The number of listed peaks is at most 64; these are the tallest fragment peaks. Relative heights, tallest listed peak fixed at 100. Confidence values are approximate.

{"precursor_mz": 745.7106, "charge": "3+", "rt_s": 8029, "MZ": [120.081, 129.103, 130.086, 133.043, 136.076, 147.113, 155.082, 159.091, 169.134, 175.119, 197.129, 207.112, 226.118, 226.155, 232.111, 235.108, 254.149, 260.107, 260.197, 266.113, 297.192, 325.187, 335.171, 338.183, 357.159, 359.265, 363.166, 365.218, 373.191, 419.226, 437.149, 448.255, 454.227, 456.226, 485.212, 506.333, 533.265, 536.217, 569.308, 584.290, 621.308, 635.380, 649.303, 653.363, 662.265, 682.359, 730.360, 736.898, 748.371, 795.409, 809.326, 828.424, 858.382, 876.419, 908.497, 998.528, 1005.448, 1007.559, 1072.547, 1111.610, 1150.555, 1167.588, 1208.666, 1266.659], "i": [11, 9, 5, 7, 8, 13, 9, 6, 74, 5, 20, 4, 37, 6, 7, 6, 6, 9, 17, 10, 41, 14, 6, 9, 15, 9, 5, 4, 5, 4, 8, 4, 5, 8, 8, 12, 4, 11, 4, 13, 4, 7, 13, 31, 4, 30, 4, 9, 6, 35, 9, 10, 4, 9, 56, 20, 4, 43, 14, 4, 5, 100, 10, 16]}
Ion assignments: 147.113 = y1 +K, 876.419 = y7, 1072.547 = y9 +PV, 235.108 = b2 +YA, 419.226 = b4 +IA, 129.103 = y1-H2O, 130.086 = y1-NH3, 207.112 = a2, 120.081 = immonium F, 133.043 = immonium C(cam), 136.076 = immonium Y
Potential peptides:
1. YAIAVTSPTC[+57.0215]VPVFAAYYNK (probable)
Mods: carbamidomethylation on C10
Chemical formula: C105H155N23O29S
Precursor mass error: +0.8 ppm
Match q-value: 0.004
Observed mass: 2234.110 Da
Order taken from the database: Y1-A2, I3-A4, V5-V11, P12-V13, F14-N19
Probably co-isolated: AGPVC[+57.0215]VIC[+57.0215]EFVLK, charge 2, m/z 746.38; its peaks: 226.118 = b3, 260.197 = y2, 325.187 = b4, 359.265 = y3, 506.333 = y4, 584.290 = b6, 635.380 = y5, 795.409 = y6, 908.497 = y7, 1007.559 = y8, 1167.588 = y9, 1266.659 = y10

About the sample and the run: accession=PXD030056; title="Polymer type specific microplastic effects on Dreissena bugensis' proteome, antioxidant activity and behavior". Sample origin: Dreissena rostriformis bugensis. Recorded for this sample: material: digestive gland. Protease: trypsin. Instrument used: Q Exactive HF-X.